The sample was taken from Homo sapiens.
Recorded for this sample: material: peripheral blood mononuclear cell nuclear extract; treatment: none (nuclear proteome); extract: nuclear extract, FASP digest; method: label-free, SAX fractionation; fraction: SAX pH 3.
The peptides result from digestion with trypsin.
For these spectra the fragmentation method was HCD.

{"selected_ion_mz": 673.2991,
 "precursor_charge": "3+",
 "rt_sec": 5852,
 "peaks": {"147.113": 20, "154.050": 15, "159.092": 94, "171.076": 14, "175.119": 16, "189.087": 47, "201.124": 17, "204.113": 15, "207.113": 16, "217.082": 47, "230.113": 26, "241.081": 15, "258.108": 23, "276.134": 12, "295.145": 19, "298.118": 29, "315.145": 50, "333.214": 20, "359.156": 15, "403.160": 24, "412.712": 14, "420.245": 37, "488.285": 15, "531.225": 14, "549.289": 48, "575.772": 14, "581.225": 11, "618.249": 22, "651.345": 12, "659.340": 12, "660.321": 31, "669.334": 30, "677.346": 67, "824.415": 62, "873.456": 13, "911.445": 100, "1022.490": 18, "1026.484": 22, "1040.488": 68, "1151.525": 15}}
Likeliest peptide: SEWQSMTQESFQESSVK
Posterior probability: 99%
Also possible: n/a
Chemical formula: C85H128N22O33S | Intensity explained: 78% | Bond coverage: 12 of 16 | Source protein: SUN domain-containing protein 2 (SUN2, Q9UH99) | Protein's organism: Homo sapiens | Order not fixed by the main ion series: S1-E2, M6-Q8, S15-V16
Ions assigned: y1 (147.11) | y3 (333.21) | y4 (420.25) | y5 (549.29) | y6 (677.35) | y7 (824.42) | y7(2+) (412.71) | y8 (911.45) | y9 (1040.49) | b2 (217.08) | b3 (403.16) | b4 (531.23) | b5 (618.25) | y6-18 (659.34) | y6-17 (660.32) | y9-18 (1022.49) | y10-17 (1151.53) | y10-18(2+) (575.77) | a2 (189.09) | internal TQ (230.11) | internal QE (258.11) | internal FQ (276.13) | internal WQ (315.15) | internal TQE (359.16) | W immonium (159.09)